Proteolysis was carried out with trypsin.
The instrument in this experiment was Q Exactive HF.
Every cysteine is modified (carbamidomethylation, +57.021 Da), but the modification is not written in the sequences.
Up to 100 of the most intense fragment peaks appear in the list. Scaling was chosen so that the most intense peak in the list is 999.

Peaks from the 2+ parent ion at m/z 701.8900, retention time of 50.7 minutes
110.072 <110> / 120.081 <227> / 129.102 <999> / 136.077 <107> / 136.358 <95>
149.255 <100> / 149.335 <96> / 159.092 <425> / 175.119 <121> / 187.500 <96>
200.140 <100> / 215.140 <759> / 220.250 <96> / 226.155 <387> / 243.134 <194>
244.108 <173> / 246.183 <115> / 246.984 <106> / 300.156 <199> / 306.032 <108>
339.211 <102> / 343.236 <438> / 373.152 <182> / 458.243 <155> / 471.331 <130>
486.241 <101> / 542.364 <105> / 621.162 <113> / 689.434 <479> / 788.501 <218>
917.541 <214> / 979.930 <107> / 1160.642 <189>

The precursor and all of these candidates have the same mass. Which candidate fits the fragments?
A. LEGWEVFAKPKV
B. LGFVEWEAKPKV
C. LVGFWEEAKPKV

LEGWEVFAKPKV, candidate A. The number of matched b and y ions is 11 for A, 4 for B and 4 for C.

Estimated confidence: confident, 99%
Explained peaks:
120.08,imm F
159.09,imm W
200.14,int(AK)
215.14,a2
226.16,int(KP)
243.13,b2
244.11,int(GW)
246.18,y2
300.16,b3
343.24,y3
373.15,int(EGW)
458.24,a4
471.33,y4
486.24,b4
542.36,y5
689.43,y6
788.50,y7
917.54,y8
1160.64,y10